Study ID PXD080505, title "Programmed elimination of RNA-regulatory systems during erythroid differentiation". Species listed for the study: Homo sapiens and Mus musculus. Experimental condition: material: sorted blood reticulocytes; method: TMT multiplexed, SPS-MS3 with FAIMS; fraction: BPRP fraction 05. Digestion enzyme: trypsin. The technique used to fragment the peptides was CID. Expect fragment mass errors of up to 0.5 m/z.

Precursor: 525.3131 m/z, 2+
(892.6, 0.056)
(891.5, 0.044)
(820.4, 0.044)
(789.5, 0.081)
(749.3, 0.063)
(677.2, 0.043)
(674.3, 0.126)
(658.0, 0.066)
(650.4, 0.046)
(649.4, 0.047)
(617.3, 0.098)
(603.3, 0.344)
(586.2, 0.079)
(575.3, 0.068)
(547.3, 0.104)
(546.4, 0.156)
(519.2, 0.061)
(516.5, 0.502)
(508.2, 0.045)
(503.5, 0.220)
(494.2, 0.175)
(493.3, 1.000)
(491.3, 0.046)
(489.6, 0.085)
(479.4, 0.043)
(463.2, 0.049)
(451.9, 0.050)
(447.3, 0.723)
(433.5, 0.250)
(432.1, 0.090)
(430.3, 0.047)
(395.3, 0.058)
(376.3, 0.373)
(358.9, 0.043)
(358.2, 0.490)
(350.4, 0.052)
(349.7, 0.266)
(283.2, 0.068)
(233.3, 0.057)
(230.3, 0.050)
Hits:
#1 [Acetyl]-YIGQVAK[TMT6plex] (good, 95%)
Molecular formula: C46[13C]4H81N10[15N]O13
Theoretical neutral mass: 1048.6120 Da
Intensity explained: 46%
Backbone bonds with an ion: 3 of 6
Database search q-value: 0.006
Precursor neutral mass: 1048.612 Da
Order taken from the database: Y1-Q4
Identified fragments:
(892.6, 0.056) n/a
(891.5, 0.044) n/a
(820.4, 0.044) n/a
(789.5, 0.081) n/a
(749.3, 0.063) n/a
(677.2, 0.043) n/a
(674.3, 0.126) b6 or y4
(658.0, 0.066) n/a
(650.4, 0.046) n/a
(649.4, 0.047) n/a
(617.3, 0.098) n/a
(603.3, 0.344) b5
(586.2, 0.079) b5-NH3
(575.3, 0.068) a5
(547.3, 0.104) n/a
(546.4, 0.156) y3
(519.2, 0.061) n/a
(516.5, 0.502) precursor-H2O^2
(508.2, 0.045) n/a
(503.5, 0.220) n/a
(494.2, 0.175) n/a
(493.3, 1.000) n/a
(491.3, 0.046) n/a
(489.6, 0.085) n/a
(479.4, 0.043) n/a
(463.2, 0.049) n/a
(451.9, 0.050) n/a
(447.3, 0.723) y2
(433.5, 0.250) n/a
(432.1, 0.090) n/a
(430.3, 0.047) y2-NH3
(395.3, 0.058) n/a
(376.3, 0.373) y1
(358.9, 0.043) n/a
(358.2, 0.490) y1-H2O or b3-H2O
(350.4, 0.052) n/a
(349.7, 0.266) n/a
(283.2, 0.068) n/a
(233.3, 0.057) n/a
(230.3, 0.050) n/a